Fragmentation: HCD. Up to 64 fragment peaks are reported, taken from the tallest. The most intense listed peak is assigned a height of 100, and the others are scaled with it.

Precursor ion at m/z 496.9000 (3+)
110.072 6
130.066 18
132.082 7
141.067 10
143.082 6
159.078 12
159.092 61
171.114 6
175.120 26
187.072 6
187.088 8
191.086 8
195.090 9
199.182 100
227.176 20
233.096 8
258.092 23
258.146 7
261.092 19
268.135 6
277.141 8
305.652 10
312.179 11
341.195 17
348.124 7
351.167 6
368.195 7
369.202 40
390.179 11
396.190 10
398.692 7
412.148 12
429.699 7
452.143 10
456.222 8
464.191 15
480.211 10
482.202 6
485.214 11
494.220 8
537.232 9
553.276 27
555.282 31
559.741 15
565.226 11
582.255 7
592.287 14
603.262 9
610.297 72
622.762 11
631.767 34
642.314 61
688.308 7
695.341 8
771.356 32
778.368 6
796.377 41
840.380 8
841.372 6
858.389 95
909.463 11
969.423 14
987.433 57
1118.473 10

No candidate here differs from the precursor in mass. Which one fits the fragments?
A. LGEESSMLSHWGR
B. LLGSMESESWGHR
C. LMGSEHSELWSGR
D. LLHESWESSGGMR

Candidate B.

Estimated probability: 0.90
Fragment annotation:
ion	m/z
a2	199.182
y7	858.389
y5	642.314
W immonium	159.092
y8	987.433
y3	369.202
y11^2	631.767
y6	771.356
y4	555.282
y1	175.120
b2	227.176
int. ME	261.092
y9^2	559.741
y8-H2O	969.423
y8-H2O^2	485.214
y2	312.179
y11-H2O^2	622.762
y9	1118.473
int. GH	195.090
y10^2	603.262
y7-H2O	840.380
int. ME-CO	233.096
y8^2	494.220
y12^2	688.308
int. SME	348.124
int. LGS	258.146
y7^2	429.699
H immonium	110.072
int. LG	171.114